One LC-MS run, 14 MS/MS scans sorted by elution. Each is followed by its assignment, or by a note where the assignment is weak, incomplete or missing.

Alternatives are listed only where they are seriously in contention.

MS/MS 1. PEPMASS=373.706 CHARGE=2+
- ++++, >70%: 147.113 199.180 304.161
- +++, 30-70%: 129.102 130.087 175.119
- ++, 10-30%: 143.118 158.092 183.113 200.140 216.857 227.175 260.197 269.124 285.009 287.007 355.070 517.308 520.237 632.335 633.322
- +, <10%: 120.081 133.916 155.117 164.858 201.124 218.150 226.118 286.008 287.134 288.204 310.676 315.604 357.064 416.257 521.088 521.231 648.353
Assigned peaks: none
Best hit: unassigned

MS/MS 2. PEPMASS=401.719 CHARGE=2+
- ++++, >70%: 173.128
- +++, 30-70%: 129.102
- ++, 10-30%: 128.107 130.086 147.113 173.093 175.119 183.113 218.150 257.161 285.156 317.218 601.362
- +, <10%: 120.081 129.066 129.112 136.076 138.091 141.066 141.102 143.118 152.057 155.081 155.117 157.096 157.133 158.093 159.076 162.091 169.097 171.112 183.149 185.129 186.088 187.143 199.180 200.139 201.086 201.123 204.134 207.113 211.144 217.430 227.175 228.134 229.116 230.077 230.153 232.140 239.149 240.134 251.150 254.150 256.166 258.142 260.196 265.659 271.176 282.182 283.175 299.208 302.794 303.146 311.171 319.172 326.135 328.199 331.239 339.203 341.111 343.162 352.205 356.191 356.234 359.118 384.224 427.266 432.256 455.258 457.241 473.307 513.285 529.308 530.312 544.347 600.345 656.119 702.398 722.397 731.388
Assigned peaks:
147.113  y1 +K
218.150  y2 +A
331.239  y3 +L
731.388  y7
159.076  b2 +AS
343.162  b4 +PS
129.102  y1-H2O
130.086  y1-NH3
200.139  y2-H2O
201.123  y2-NH3
141.066  b2-H2O
228.134  a3
Best hit: ASPSELAK, likely
Probably mixed in: VTAPISGR [z=2] - y1 175.119, y2 232.140, y3 319.172, y4 432.256, y5 529.308, y6 600.345

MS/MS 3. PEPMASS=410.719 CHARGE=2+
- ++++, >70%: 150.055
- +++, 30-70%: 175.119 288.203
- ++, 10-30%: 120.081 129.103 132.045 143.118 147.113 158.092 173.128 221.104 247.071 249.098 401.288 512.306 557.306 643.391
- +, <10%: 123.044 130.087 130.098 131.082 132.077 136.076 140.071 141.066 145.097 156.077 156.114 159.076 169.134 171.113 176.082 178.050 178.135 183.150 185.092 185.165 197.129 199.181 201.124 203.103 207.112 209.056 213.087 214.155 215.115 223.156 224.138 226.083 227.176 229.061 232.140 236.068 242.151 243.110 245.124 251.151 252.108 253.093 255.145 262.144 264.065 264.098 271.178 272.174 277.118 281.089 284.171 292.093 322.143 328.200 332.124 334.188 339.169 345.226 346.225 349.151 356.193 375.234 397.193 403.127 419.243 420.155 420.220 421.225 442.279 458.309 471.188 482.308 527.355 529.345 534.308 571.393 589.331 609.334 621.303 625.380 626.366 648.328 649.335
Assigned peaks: none
Best hit: no confident match

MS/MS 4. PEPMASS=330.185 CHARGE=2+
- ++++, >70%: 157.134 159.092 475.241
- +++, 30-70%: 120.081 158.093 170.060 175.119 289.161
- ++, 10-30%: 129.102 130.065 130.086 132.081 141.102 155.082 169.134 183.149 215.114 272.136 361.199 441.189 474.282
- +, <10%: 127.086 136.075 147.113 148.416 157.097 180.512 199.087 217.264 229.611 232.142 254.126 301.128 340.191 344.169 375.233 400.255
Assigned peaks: none
Best hit: no peptide assigned

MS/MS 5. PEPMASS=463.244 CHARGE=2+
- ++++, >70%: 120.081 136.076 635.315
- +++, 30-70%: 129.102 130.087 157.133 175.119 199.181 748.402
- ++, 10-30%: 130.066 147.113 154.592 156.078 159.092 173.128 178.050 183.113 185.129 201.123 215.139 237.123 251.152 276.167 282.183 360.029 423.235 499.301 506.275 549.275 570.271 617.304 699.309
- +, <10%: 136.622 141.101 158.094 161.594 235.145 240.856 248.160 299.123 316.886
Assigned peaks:
175.119  y1 +R
276.167  y2 +T
423.235  y3 +F
570.271  y4 +M[+15.9949]
699.309  y5 +E
158.094  y1-NH3
506.275  y4-CH4SO
635.315  y5-CH4SO
748.402  y6-CH4SO
199.181  a2
120.081  imm(F)
Best hit: LLEM[+15.9949]FTR, probable
Calculated mass: 924.4739 Da
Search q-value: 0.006
Protein's organism: Proteus mirabilis

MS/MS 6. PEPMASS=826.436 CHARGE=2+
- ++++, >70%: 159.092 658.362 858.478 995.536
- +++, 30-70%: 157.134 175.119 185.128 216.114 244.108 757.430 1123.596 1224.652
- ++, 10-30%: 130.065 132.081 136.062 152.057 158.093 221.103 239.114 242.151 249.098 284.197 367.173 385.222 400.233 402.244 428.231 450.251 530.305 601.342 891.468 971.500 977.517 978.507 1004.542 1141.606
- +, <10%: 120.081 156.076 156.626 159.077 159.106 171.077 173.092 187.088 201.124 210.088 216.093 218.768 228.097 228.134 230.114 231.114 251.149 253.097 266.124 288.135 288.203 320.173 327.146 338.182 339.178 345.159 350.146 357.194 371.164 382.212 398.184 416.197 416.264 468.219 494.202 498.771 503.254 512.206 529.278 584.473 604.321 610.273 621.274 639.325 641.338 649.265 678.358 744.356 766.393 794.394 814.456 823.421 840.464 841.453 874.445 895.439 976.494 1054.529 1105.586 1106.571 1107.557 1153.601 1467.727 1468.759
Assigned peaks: none
Best hit: unassigned

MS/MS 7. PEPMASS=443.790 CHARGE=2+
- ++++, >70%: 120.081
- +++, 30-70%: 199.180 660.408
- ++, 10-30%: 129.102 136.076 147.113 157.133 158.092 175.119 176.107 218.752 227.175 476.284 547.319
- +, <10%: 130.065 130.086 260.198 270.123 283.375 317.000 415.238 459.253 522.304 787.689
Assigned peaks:
175.119  y1 +R
476.284  y4 +STL
547.319  y5 +A
660.408  y6 +L
227.175  b2 +LL
158.092  y1-NH3
459.253  y4-NH3
199.180  a2
Best hit: LLLASTLR, probable
Calculated mass: 885.5648 Da
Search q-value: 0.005
Protein's organism: Proteus mirabilis

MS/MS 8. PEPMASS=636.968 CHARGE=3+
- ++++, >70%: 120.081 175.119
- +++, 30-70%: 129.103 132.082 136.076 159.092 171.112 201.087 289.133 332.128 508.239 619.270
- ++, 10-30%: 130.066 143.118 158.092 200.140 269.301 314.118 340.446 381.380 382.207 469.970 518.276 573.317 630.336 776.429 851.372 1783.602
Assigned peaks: none
Best hit: unknown

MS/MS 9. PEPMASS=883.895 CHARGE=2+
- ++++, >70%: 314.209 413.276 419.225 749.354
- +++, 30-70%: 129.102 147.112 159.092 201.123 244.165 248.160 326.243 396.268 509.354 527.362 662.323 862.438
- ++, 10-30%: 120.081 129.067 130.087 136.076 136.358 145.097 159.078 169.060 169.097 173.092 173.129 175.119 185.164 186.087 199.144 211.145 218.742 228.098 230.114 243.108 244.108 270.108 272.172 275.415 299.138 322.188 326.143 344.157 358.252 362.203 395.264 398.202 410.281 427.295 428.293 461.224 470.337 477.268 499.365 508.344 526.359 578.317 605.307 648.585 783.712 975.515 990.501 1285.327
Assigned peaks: none
Best hit: unidentified

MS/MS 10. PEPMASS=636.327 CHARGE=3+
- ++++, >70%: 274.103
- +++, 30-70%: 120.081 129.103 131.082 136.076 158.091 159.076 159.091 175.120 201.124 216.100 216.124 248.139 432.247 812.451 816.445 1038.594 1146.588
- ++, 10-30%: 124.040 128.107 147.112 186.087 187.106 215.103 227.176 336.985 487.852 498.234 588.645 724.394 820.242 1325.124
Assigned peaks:
175.120  y1 +R
498.234  y4 +HAD
1146.588  y10
159.076  b2 +SA
274.103  b3 +D
158.091  y1-NH3
131.082  a2
120.081  imm(F)
136.076  imm(Y)
Best hit: SADVQFIAYTSILHADR, likely

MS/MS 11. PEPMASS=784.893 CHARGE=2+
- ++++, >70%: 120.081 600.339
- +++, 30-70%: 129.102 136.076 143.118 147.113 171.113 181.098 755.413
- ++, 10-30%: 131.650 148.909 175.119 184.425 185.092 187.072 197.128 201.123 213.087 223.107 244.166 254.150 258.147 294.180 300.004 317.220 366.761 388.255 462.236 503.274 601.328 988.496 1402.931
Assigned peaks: none
Best hit: none found

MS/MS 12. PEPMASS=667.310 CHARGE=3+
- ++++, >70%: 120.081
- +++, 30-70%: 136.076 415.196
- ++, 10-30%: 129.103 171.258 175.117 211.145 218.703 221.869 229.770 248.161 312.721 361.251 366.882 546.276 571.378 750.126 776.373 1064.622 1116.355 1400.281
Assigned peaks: none
Best hit: unidentified

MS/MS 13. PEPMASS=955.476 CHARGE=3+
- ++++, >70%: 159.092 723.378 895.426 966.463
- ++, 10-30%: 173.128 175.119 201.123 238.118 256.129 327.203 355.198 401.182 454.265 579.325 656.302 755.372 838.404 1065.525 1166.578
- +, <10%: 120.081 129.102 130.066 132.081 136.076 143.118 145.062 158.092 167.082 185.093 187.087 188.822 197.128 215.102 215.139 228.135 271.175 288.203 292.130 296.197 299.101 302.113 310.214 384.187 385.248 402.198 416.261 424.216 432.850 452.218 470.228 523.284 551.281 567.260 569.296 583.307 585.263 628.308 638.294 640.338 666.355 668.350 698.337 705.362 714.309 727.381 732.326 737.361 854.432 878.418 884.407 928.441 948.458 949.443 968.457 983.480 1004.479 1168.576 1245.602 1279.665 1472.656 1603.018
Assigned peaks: none
Best hit: unknown

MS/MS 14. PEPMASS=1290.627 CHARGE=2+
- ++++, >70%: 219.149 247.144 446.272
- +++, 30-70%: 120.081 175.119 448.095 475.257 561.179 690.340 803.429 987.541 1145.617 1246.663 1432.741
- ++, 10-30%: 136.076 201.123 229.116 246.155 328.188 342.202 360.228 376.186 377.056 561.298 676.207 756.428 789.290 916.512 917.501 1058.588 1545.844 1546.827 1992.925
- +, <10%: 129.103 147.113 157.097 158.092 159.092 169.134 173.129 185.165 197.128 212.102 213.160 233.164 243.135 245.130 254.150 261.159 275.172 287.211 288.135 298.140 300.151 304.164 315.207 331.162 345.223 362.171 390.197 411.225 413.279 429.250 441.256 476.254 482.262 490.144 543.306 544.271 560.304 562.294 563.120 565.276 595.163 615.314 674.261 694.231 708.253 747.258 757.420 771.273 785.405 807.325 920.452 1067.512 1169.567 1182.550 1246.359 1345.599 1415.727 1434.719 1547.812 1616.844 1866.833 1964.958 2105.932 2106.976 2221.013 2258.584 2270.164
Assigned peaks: none
Best hit: not identified

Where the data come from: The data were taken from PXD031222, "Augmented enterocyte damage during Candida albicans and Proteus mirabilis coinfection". The study covers Candida albicans and Proteus mirabilis HI4320. The study asks why coinfection of enterocytes with Candida albicans and Proteus mirabilis causes more host cell damage than either microbe alone. For proteomics, P. mirabilis was grown in plain cell culture medium (KBM) or in Candida-conditioned KBM (CCM) for 5 h. Bacterial pellets (proteome) and supernatants (secretome) were analysed to compare hemolysin HpmA abundance. Sample conditions: strain: HI4320; medium: KBM cell culture medium; treatment: none (unconditioned medium); time: 5 h. Proteolysis was carried out with trypsin. Source instrument: Q Exactive HF.